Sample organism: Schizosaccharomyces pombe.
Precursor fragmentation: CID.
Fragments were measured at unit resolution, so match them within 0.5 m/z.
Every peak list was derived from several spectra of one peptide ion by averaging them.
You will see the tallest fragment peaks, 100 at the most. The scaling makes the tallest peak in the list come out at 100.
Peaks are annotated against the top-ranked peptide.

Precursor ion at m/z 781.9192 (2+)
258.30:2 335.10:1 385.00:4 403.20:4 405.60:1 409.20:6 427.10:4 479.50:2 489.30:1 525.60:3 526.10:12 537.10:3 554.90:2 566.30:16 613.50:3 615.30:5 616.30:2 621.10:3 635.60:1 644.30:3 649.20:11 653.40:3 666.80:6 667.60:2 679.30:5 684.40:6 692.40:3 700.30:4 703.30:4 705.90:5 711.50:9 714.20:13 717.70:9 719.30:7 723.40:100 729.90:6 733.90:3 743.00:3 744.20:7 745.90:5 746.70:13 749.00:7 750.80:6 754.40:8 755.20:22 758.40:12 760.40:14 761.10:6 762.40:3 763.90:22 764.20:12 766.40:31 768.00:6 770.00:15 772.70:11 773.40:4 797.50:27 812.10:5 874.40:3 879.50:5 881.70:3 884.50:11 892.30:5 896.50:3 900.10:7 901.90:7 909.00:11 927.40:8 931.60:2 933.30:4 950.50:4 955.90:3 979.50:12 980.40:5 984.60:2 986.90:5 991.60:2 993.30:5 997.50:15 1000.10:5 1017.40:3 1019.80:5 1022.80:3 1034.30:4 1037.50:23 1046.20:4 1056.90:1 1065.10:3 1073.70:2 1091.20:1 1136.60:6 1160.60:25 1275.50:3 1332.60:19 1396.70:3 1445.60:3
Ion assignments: 403.20 = y4; 409.20 = b4-H2O; 526.10 = b5; 566.30 = y5; 679.30 = y6; 684.40 = b7; 766.40 = y7; 772.70 = precursor-H2O 2+; 797.50 = b8; 879.50 = y8; 884.50 = b9; 950.50 = y9; 979.50 = b10-H2O; 980.40 = b10-H2O iso1; 997.50 = b10; 1037.50 = y10; 1136.60 = y11; 1160.60 = b11; 1332.60 = b13
Proposed peptide: DPTIVSALSLYDGLV (99%)
Chemical formula: C71H115N15O24; Calculated monoisotopic mass: 1561.8239 Da; Cleavages seen: 9 of 14; Protein: Calcium-binding protein NCS-1 (ncs1, Q09711); Position in protein: 176-190; Protein's organism: Schizosaccharomyces pombe